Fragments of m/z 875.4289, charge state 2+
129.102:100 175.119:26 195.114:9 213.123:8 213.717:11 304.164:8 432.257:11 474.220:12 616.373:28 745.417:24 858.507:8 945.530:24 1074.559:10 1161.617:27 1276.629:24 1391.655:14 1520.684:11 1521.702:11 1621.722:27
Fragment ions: 175.12 [y1 +R], 304.16 [y2 +E], 432.26 [y3 +K], 616.37 [y5 +AL], 745.42 [y6 +E], 858.51 [y7 +I], 945.53 [y8 +S], 1074.56 [y9 +E], 1161.62 [y10 +S], 1276.63 [y11 +D], 1391.66 [y12 +D], 1520.68 [y13 +E], 474.22 [b4], 213.12 [b2-NH3]
Putative IDs:
- KTEDDSESIEALKER - near certain, 99%
Elemental formula: C71H120N20O31; Theoretical neutral mass: 1748.8428 Da; Mass error: +0.2 ppm; Explained intensity: 60%

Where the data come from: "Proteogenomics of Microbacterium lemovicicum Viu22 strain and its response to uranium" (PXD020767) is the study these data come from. Sample organism: Microbacterium sp. LEw-1055. Sample details: strain: Viu22. Digestion protease: trypsin. These spectra were measured on Q Exactive HF.